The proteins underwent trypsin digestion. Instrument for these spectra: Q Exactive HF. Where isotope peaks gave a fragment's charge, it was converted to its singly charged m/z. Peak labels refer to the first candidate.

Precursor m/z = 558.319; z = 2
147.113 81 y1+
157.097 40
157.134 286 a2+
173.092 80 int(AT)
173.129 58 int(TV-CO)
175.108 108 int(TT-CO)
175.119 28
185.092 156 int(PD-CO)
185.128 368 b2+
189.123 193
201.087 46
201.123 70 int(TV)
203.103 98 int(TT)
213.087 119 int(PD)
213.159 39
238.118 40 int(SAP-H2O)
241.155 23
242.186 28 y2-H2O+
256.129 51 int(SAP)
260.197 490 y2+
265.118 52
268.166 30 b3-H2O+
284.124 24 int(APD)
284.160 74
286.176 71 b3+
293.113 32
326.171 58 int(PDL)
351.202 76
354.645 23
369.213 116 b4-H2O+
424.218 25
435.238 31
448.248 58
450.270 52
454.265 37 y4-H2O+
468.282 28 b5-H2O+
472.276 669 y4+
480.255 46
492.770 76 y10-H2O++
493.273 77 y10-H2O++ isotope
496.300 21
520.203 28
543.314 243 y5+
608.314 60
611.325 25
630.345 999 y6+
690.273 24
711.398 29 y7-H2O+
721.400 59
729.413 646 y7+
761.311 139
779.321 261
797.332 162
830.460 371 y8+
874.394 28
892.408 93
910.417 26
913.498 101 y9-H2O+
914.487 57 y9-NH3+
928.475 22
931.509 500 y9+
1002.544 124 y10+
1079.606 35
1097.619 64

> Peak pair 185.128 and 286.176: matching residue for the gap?
The gap amounts to 101.048; the matching residue is threonine (T) at residue mass 101.048.

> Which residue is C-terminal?
K, lysine.

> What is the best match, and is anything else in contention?
LATTVSAPDLK, confident

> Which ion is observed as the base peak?
The peak at m/z 630.345 is assigned to y6+, which represents the last 6 residues (SAPDLK), charge 1+.

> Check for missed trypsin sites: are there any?
No missed cleavages.